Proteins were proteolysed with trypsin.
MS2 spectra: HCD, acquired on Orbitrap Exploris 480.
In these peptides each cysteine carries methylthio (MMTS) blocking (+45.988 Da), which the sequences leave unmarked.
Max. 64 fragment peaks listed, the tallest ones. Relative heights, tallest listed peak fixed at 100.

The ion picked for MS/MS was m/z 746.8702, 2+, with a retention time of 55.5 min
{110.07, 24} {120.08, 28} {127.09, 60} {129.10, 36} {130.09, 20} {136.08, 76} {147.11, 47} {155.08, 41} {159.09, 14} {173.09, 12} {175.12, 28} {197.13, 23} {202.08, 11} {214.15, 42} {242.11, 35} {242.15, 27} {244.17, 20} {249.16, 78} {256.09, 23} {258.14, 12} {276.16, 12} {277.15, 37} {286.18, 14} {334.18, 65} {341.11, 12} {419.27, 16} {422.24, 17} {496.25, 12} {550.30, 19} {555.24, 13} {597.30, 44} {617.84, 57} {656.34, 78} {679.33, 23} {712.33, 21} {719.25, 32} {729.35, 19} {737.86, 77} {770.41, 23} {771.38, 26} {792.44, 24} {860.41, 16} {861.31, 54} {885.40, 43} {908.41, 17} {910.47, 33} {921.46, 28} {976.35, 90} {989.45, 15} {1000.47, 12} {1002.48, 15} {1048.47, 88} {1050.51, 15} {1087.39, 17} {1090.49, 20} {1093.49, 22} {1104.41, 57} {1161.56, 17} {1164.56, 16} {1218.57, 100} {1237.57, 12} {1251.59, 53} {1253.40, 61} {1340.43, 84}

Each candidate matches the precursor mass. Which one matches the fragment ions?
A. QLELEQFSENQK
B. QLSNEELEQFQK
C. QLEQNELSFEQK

B. Series b and y, matched ions: 4 for A, 11 for B and 4 for C.

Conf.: high, 99%
Annotation: 120.08 = imm F, 129.10 = y1-H2O, 130.09 = y1-NH3, 147.11 = y1, 214.15 = a2, 242.15 = b2, 258.14 = y2-NH3, 422.24 = y3, 550.30 = y4, 555.24 = b5-NH3, 679.33 = y5, 737.86 = prec-H2O++, 792.44 = y6, 921.46 = y7, 1050.51 = y8, 1164.56 = y9, 1218.57 = b10, 1251.59 = y10
Likely interfering peptide: GPSCQDCDTGYTR, charge 2, m/z 747.76; its peaks: 155.08 = b2, 175.12 = y1, 242.11 = b3, 276.16 = y2, 496.25 = y4, 597.30 = y5, 712.33 = y6, 976.35 = y8, 1104.41 = y9, 1253.40 = y10, 1340.43 = y11